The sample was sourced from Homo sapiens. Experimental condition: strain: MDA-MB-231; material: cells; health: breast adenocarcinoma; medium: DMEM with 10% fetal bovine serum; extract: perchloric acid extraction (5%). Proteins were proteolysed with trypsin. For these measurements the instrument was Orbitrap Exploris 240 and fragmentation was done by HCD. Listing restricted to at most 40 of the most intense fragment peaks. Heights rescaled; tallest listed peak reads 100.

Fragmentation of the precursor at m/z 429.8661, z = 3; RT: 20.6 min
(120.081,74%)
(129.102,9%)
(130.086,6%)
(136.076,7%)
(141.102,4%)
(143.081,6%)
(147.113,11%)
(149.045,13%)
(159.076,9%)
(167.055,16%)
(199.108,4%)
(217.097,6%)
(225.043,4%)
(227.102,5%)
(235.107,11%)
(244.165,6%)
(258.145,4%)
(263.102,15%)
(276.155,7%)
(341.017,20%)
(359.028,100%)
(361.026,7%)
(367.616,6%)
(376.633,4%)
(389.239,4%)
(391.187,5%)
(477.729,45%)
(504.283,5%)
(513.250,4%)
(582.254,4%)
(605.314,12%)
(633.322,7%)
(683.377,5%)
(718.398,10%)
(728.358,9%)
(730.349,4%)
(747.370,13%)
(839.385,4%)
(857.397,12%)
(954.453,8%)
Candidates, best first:
1) FDAPEDSHLEK: firm, 99%
Modified residues: none
Chemical formula: C56H82N14O21
Calculated monoisotopic mass: 1286.5779 Da
Backbone bonds with an ion: 7 of 10
Organism: Homo sapiens
Order not fixed by the main ion series: F1-D2, D6-H8
Ions assigned: 120.081 Imm-F, 129.102 y1-H2O, 130.086 y1-NH3, 147.113 y1, 199.108 internal PE-CO, 227.102 internal PE, 235.107 a2, 258.145 y2-H2O, 263.102 b2, 276.155 y2, 389.239 y3, 477.729 y8++, 513.250 y9++, 728.358 y6, 839.385 y7-H2O, 857.397 y7, 954.453 y8